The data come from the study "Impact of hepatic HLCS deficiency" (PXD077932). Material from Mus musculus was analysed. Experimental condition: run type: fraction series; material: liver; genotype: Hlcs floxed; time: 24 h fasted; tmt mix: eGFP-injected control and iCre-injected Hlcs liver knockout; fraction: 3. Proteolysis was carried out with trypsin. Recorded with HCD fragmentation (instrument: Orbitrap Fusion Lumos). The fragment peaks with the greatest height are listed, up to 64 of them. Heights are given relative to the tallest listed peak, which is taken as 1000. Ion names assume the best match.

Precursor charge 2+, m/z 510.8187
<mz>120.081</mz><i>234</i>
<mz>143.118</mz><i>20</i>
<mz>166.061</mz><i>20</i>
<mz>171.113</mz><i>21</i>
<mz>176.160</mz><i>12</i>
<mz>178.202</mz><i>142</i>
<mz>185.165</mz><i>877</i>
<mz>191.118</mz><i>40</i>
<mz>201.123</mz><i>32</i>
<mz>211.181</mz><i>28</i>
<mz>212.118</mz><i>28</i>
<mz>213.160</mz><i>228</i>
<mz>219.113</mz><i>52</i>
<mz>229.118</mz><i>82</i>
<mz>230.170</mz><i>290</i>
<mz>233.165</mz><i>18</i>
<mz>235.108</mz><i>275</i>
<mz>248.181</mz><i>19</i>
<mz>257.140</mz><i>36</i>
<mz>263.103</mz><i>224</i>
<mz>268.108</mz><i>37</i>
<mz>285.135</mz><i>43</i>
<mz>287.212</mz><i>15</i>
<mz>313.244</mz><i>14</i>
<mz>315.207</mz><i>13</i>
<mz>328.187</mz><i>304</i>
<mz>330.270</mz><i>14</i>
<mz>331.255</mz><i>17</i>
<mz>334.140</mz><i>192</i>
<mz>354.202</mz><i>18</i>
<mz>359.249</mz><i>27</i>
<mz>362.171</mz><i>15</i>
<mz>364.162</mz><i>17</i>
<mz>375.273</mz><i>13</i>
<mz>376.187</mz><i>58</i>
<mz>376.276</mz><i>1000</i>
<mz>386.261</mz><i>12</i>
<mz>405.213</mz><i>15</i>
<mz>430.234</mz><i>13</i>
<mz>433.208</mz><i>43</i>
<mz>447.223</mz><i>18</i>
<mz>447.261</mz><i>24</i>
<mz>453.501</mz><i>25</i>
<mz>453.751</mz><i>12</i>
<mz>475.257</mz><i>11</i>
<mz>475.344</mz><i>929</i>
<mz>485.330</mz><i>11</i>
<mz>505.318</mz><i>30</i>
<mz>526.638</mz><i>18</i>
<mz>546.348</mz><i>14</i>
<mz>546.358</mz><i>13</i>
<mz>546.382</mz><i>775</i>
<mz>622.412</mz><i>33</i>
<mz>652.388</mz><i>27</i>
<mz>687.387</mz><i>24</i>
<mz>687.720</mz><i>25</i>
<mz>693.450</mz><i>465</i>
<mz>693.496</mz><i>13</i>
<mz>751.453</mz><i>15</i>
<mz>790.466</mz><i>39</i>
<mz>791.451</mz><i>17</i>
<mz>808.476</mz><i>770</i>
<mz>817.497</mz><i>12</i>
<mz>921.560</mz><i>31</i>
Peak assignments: y1 at 376.276 | y2 at 475.344 | a2 at 185.165 | y3 at 546.382 | y5 at 808.476 | y4 at 693.450 | b3 at 328.187 | cleaved tag at 230.170 | internal DF-CO at 235.108 | imm. F at 120.081 | b2 at 213.160 | internal DF at 263.103 | internal DFA at 334.140 | internal ID at 229.118 | internal IDF at 376.187 | internal FA at 219.113 | internal DFAV at 433.208 | internal FA-CO at 191.118 | y5-H2O at 790.466 | internal ID-CO at 201.123 | y6 at 921.560 | y1-NH3 at 359.249 | a4 at 447.261 | internal AV at 171.113 | internal AV-CO at 143.118 | internal IDFA at 447.223 | y5-NH3 at 791.451 | b4 at 475.257
Best hit: VIDFAVK[TMT6plex] - 0.99
Elemental formula: C46[13C]4H82N9[15N]O12; Monoisotopic mass: 1019.6218 Da; Cleavages seen: 6 of 6; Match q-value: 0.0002; Observed mass: 1019.623 Da